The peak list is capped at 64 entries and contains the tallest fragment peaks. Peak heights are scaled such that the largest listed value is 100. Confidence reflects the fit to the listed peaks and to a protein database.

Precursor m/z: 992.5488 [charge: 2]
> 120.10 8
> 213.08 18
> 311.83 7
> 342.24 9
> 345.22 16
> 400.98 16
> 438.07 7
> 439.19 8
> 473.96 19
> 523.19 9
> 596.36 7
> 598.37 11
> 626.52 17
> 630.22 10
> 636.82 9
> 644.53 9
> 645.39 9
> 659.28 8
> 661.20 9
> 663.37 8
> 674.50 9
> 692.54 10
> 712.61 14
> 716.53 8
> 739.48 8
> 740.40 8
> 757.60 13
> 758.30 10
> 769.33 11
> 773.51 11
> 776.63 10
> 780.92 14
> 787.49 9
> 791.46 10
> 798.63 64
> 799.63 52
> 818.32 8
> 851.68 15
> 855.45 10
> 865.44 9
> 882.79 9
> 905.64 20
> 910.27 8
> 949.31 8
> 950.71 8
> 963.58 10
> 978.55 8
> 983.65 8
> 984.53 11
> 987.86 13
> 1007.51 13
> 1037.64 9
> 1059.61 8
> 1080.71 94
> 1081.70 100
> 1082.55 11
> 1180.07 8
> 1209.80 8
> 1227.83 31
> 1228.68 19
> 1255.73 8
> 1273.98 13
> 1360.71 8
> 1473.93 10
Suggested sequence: LVASGSELFPGQPGTVVAVR
Match confidence: probable
Modifications: none; Elemental formula: C89H146N24O27; Error: +2.1 ppm; Matched intensity: 32%; Cleavages seen: 5 of 19; Protein's organism: Methylorubrum extorquens
Fragment ions: 345.22 -> y3, 798.63 -> y8, 1080.71 -> y11, 1227.83 -> y12, 213.08 -> b2, 757.60 -> b8, 1209.80 -> y12-H2O, 739.48 -> b8-H2O, 1255.73 -> a13, 626.52 -> b7-H2O or y6-H2O, 644.53 -> y6 or b7, 120.10 -> imm F, 1228.68 -> y12 13C

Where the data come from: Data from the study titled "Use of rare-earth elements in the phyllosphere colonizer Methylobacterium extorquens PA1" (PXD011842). The sample analysed here came from Methylorubrum extorquens PA1. Conditions of this sample: strain: PA1; material: bacterial cells; setting: in planta (Arabidopsis thaliana phyllosphere). Proteins were subjected to digestion with trypsin. Data were collected with HCD fragmentation on Orbitrap Fusion. Fragments were measured at unit resolution, so match them within 0.5 m/z.